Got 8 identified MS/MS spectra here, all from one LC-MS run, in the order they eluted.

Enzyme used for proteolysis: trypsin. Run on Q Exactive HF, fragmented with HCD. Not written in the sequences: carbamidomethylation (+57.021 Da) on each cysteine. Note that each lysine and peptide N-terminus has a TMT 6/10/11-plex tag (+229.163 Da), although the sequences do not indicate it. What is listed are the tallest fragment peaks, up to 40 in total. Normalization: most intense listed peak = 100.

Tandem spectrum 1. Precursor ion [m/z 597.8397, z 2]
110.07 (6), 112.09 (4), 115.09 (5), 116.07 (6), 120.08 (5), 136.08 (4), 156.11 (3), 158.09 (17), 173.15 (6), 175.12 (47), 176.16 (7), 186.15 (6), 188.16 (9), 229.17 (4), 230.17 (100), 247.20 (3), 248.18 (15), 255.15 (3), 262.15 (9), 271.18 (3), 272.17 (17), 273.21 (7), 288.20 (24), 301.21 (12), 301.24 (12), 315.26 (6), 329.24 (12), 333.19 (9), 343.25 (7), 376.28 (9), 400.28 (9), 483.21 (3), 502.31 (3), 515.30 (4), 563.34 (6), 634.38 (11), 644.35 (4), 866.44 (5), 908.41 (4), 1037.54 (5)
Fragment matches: 112.09 Imm-R-NH3, 136.08 Imm-Y, 158.09 y1-NH3, 175.12 y1, 230.17 intact tag, 301.24 a1, 329.24 b1, 333.19 y3, 400.28 b2, 563.34 b3, 634.38 b4, 866.44 y8
Putative IDs:
1. VAYAVESAR [0.99]

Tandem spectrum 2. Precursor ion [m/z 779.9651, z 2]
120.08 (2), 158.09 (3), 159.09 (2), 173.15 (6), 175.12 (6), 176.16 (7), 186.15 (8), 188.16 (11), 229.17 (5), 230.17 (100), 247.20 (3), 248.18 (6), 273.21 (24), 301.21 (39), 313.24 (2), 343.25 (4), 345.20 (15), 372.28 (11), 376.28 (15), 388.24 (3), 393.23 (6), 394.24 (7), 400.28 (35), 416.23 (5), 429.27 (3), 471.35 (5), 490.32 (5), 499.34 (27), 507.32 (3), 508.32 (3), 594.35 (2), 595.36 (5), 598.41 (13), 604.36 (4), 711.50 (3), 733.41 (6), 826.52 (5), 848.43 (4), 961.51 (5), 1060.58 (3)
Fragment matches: 230.17 intact tag, 273.21 a1, 301.21 b1, 372.28 a2, 376.28 y1, 400.28 b2, 471.35 a3, 490.32 y2, 499.34 b3, 598.41 b4, 604.36 y3, 711.50 b5, 733.41 y4, 826.52 b6, 848.43 y5, 961.51 y6, 1060.58 y7
Putative IDs:
1. AVVVLDENNK [0.99]

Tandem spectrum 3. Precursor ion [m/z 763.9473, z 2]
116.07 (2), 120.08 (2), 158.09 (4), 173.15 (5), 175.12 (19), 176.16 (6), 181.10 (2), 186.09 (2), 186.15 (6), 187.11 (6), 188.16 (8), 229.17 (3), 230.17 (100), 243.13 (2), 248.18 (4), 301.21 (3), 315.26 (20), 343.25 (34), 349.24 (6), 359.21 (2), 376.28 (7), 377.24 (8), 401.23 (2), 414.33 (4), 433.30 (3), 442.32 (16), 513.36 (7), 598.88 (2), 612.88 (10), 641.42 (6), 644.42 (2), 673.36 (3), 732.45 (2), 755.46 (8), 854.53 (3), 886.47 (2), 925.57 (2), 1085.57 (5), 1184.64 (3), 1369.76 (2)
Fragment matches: 158.09 y1-NH3, 175.12 y1, 186.09 internal GQ, 230.17 intact tag, 243.13 internal LE, 315.26 a1, 343.25 b1, 414.33 a2, 442.32 b2, 513.36 b3, 641.42 b4, 673.36 y6, 755.46 b5, 854.53 b6, 886.47 y8, 925.57 b7, 1085.57 y10, 1184.64 y11
Putative IDs:
1. LVAQNVAGQLER [0.99]

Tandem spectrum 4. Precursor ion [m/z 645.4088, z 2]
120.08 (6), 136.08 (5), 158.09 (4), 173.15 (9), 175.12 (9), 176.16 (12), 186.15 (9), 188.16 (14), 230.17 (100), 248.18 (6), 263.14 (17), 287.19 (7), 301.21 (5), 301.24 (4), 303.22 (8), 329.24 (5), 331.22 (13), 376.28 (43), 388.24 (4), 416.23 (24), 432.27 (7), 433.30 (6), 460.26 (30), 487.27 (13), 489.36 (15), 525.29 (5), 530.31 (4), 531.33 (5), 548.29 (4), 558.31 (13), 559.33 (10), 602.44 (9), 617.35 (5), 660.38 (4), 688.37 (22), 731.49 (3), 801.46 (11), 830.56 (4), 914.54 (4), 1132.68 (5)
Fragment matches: 230.17 intact tag, 303.22 a1, 331.22 b1, 376.28 y1, 432.27 a2, 460.26 b2, 489.36 y2, 531.33 a3, 559.33 b3, 602.44 y3, 660.38 a4, 688.37 b4, 731.49 y4, 801.46 b5, 830.56 y5, 914.54 b6
Putative IDs:
1. TEVELLK [0.99]

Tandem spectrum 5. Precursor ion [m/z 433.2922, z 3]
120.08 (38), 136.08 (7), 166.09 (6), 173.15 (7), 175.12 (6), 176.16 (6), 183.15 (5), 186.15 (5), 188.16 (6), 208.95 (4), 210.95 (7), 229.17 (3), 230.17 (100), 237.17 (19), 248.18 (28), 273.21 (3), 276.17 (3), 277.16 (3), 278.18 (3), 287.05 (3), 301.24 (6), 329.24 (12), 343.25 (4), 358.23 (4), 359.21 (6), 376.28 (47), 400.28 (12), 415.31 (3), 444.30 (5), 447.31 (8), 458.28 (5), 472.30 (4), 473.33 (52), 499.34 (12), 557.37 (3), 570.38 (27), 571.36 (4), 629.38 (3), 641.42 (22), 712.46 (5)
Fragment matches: 230.17 intact tag, 237.17 y2²⁺, 301.24 a1, 329.24 b1, 376.28 y1, 400.28 b2, 473.33 y2, 499.34 b3, 570.38 b4, 641.42 b5, 712.46 b6
Putative IDs:
1. VAVAAALPK [0.99]

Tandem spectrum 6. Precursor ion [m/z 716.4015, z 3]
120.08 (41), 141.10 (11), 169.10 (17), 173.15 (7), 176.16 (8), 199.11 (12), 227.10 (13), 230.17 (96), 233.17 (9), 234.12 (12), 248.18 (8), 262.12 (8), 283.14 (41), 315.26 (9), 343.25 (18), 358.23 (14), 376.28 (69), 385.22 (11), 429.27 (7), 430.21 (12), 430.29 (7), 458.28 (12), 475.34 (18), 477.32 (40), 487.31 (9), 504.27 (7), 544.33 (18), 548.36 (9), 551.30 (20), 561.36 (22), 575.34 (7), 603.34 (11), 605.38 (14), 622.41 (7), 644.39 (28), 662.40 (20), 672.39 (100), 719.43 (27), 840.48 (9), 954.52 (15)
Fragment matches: 120.08 Imm-F, 141.10 internal PA-CO, 169.10 internal PA, 230.17 intact tag, 234.12 internal NF-CO, 262.12 internal NF, 283.14 internal GQP, 315.26 a1, 343.25 b1, 376.28 y1, 430.21 internal PANF, 430.29 b2, 477.32 y2, 487.31 b3, 544.33 b4, 548.36 y3, 605.38 y4, 644.39 y5-H2O, 662.40 y5, 672.39 b5, 719.43 y6, 840.48 b7, 954.52 b8
Putative IDs:
1. LSGGQPANFLDVGGGATK [0.99]

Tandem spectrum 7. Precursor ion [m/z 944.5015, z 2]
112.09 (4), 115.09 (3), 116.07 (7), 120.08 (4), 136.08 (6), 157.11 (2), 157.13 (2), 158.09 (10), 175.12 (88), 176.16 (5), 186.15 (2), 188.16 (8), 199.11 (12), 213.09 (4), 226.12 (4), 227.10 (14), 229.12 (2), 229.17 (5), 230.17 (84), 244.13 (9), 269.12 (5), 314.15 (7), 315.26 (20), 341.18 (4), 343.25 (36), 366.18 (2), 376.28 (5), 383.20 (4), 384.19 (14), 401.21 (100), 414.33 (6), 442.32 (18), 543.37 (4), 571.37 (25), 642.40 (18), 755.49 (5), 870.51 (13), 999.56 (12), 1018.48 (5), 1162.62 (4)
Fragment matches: 112.09 Imm-R-NH3, 136.08 Imm-Y, 157.11 y1-H2O, 158.09 y1-NH3, 175.12 y1, 199.11 internal PE-CO, 227.10 internal PE, 229.12 internal VE, 230.17 intact tag, 315.26 a1, 343.25 b1, 383.20 y3-H2O, 384.19 y3-NH3, 401.21 y3, 414.33 a2, 442.32 b2, 543.37 a3, 571.37 b3, 642.40 b4, 755.49 b5, 870.51 b6, 1018.48 y8
Putative IDs:
1. LVEALDDYIPEPER [0.99]

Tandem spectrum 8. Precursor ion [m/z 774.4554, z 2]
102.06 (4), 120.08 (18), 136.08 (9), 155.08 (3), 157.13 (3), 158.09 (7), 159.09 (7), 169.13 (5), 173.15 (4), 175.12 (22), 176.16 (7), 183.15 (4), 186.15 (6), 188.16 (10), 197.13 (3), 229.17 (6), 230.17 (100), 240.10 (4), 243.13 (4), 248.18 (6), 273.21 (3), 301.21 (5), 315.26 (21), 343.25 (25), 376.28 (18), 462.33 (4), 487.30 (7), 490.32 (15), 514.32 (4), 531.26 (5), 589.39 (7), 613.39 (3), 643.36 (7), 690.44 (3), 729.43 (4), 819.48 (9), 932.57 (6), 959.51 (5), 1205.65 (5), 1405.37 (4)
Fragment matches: 102.06 Imm-E, 120.08 Imm-F, 158.09 y1-NH3, 175.12 y1, 230.17 intact tag, 243.13 internal EL, 315.26 a1, 343.25 b1, 462.33 a2, 487.30 y4, 490.32 b2, 589.39 b3, 690.44 b4, 729.43 y6, 819.48 b5, 932.57 b6, 959.51 y8, 1205.65 y10
Putative IDs:
1. IFVTELEQAIR [0.99]